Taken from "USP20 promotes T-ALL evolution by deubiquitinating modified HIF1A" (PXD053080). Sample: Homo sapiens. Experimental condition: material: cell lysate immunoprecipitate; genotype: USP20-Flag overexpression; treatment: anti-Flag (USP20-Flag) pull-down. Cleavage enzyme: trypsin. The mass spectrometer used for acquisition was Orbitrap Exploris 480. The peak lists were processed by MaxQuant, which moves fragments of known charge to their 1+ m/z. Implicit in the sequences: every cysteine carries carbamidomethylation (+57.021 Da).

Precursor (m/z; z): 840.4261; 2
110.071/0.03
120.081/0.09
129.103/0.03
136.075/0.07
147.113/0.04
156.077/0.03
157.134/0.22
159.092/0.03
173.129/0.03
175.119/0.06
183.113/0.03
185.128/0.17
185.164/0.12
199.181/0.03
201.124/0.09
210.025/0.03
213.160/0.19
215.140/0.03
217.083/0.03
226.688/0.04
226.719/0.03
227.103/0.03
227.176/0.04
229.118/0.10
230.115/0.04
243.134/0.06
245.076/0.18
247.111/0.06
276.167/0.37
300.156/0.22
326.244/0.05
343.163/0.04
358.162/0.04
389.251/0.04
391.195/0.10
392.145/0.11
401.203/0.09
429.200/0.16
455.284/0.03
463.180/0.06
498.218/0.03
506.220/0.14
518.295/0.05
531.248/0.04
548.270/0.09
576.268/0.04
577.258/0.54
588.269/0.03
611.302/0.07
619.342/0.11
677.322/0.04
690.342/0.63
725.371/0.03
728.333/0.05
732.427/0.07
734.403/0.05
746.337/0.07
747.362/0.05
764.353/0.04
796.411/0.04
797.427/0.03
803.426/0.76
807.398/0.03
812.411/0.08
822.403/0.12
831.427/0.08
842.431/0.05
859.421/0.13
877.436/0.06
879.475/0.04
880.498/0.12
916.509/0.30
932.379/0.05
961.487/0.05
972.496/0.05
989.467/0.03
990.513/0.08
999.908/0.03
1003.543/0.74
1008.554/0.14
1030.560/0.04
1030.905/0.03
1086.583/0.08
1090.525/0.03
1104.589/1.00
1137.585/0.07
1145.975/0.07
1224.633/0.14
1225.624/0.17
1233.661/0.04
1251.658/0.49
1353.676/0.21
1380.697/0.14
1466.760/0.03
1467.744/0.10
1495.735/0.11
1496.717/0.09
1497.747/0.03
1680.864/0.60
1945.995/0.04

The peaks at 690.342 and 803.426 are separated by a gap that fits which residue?
Gap 113.084: leucine or isoleucine (L/I), residue mass 113.084.

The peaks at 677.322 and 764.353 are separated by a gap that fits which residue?
The spacing of 87.031 matches serine (S), whose residue mass is 87.032.

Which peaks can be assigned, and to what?
1104.589,y10+
803.426,y7+
1003.543,y9+
690.342,y6+
577.258,y5+
1251.658,y11+
276.167,y2+
916.509,y8+
157.134,a2+
300.156,b3+
245.076,int DE
185.128,b2+
429.200,b4+
1380.697,y12+
506.220,y4+
859.421,b8-H2O+
1495.735,y13+
392.145,int DEF
229.118,int LD
391.195,y3+
120.081,Imm-F
401.203,a4+
201.124,int SL
548.270,a5+
831.427,prec-H2O++
990.513,b9+
1086.583,y10-H2O+
746.337,b7-H2O+
175.119,y1+
877.436,b8+
972.496,b9-H2O+
576.268,b5+
677.322,b6+
764.353,b7+
358.162,int LDE
227.176,int LL
1233.661,y11-H2O+
199.181,int LL-CO
217.083,int DT
183.113,int SL-H2O
173.129,int SL-CO

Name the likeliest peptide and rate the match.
{"ALDEFTSLLIADDTR": "confident, 99%"}

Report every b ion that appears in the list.
b2, b3, b4, b5, b6, b7, b8 and b9.

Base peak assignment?
At m/z 1104.589 the ion is y10+, which denotes the last 10 residues (TSLLIADDTR), charge 1+.

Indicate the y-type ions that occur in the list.
y1, y2, y3, y4, y5, y6, y7, y8, y9, y10, y11, y12 and y13.

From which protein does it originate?
E3 ubiquitin-protein ligase HERC2 (HERC2, O95714), residues 3533 to 3547.